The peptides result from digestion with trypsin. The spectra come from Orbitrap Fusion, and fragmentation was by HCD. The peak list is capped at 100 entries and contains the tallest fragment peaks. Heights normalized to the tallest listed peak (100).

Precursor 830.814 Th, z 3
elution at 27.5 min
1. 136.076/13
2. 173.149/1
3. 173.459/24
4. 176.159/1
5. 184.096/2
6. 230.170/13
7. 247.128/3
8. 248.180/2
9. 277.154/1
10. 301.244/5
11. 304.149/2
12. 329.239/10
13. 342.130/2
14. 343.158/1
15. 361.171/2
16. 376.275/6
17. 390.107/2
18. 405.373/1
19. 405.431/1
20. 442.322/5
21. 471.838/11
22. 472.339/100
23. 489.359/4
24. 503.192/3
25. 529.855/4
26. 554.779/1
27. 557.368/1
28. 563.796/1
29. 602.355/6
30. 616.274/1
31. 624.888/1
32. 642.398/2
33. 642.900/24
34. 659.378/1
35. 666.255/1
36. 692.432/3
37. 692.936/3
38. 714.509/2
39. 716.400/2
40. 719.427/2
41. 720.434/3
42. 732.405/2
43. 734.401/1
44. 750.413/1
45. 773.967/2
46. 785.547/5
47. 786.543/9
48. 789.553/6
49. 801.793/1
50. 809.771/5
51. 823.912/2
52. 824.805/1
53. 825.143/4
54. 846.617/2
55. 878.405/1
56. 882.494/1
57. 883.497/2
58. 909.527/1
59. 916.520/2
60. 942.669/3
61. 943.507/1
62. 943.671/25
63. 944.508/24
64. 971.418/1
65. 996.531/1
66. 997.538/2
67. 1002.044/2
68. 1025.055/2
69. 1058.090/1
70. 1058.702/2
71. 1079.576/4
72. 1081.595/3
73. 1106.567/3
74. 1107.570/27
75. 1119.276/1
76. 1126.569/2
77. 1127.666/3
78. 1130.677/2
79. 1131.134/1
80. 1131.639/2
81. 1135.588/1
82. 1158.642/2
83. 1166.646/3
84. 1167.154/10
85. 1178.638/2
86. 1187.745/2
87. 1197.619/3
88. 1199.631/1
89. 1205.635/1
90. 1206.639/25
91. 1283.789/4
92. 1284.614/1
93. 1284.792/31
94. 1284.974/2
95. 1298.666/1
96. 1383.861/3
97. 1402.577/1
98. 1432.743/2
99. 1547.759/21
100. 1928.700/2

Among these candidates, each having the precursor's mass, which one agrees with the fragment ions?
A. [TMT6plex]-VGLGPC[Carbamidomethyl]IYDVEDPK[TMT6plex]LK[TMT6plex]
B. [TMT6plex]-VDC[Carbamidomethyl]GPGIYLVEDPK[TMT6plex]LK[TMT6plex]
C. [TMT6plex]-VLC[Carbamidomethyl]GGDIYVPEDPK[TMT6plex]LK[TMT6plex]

It is C, [TMT6plex]-VLC[Carbamidomethyl]GGDIYVPEDPK[TMT6plex]LK[TMT6plex]. b and y ions matched in the spectrum: 14 for A, 13 for B and 26 for C.

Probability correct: 0.99
Identified fragments:
m/z 376.275: y_1
m/z 489.359: y_2
m/z 846.617: y_3
m/z 943.671: y_4
m/z 472.339: y_4²⁺
m/z 1058.702: y_5
m/z 529.855: y_5²⁺
m/z 1187.745: y_6
m/z 1284.792: y_7
m/z 642.900: y_7²⁺
m/z 1383.861: y_8
m/z 692.432: y_8²⁺
m/z 773.967: y_9²⁺
m/z 1025.055: y_14²⁺
m/z 1081.595: y_15²⁺
m/z 329.239: b_1
m/z 442.322: b_2
m/z 602.355: b_3
m/z 659.378: b_4
m/z 716.400: b_5
m/z 944.508: b_7
m/z 1107.570: b_8
m/z 1206.639: b_9
m/z 1432.743: b_11
m/z 1547.759: b_12
m/z 1058.090: b_15²⁺
m/z 301.244: a_1
m/z 1079.576: a_8
m/z 1178.638: a_9
m/z 824.805: prec-H2O³⁺
m/z 825.143: prec-NH3³⁺
m/z 277.154: internal-IY
m/z 342.130: internal-PED
m/z 343.158: internal-GGDI
m/z 390.107: internal-C[Carbamidomethyl]GGD
m/z 909.527: internal-PEDPK[TMT6plex]L
m/z 136.076: Y immonium
m/z 230.170: whole tag
m/z 692.936: y_8²⁺ isotope